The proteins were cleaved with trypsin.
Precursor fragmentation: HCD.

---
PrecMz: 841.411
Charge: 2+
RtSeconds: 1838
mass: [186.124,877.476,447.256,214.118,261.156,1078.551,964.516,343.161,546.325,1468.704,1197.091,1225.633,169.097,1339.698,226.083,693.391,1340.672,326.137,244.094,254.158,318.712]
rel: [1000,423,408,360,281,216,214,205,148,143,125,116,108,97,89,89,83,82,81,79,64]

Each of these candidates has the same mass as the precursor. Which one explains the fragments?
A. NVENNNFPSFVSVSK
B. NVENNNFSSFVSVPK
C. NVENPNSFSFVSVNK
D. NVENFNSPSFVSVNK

D

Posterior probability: 0.99
Fragment matches: 186.124 (a2) | 214.118 (b2) | 226.083 (int. EN-H2O) | 244.094 (int. EN) | 261.156 (y2) | 326.137 (b3-NH3) | 343.161 (b3) | 447.256 (y4) | 546.325 (y5) | 693.391 (y6) | 877.476 (y8) | 964.516 (y9) | 1078.551 (y10) | 1225.633 (y11) | 1468.704 (y13)